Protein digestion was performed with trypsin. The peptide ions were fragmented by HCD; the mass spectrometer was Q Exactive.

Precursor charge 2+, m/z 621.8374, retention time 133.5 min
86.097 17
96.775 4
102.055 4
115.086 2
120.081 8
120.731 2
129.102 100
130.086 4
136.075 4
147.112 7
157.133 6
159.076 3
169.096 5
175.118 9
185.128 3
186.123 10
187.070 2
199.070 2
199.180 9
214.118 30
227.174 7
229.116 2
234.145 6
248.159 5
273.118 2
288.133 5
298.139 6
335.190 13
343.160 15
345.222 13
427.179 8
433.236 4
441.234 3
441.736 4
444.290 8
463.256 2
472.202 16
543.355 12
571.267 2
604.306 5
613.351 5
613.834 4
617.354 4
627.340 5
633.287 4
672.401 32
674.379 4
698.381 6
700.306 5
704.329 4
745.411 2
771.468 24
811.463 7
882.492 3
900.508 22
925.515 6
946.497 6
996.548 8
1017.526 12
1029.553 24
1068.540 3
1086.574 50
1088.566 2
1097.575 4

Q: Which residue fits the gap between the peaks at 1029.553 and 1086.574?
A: A gap of 57.021 fits glycine (G), residue mass 57.021.

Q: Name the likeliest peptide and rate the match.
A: [+57.0215]-VGEEVEVVGIR [90%]

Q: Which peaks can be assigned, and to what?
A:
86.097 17 imm. L/I
96.775 4 ?
102.055 4 imm. E
115.086 2 ?
120.081 8 ?
120.731 2 ?
129.102 100 a1
130.086 4 ?
136.075 4 ?
147.112 7 ?
157.133 6 ?
159.076 3 internal GE-CO
169.096 5 ?
175.118 9 y1
185.128 3 ?
186.123 10 a2
187.070 2 internal GE
199.070 2 ?
199.180 9 ?
214.118 30 b2
227.174 7 ?
229.116 2 internal EV
234.145 6 ?
248.159 5 ?
273.118 2 ?
288.133 5 ?
298.139 6 ?
335.190 13 ?
343.160 15 b3
345.222 13 y3
427.179 8 ?
433.236 4 ?
441.234 3 ?
441.736 4 ?
444.290 8 y4
463.256 2 ?
472.202 16 b4
543.355 12 y5
571.267 2 b5
604.306 5 ?
613.351 5 ?
613.834 4 ?
617.354 4 ?
627.340 5 ?
633.287 4 ?
672.401 32 y6
674.379 4 ?
698.381 6 ?
700.306 5 b6
704.329 4 ?
745.411 2 ?
771.468 24 y7
811.463 7 ?
882.492 3 y8-H2O
900.508 22 y8
925.515 6 ?
946.497 6 ?
996.548 8 ?
1017.526 12 ?
1029.553 24 y9
1068.540 3 ?
1086.574 50 y10
1088.566 2 ?
1097.575 4 ?

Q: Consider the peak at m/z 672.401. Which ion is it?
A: The peak at m/z 672.401 is assigned to y6, which represents the last 6 residues (EVVGIR), charge 1+.

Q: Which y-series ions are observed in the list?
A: y1, y3, y4, y5, y6, y7, y8, y9 and y10.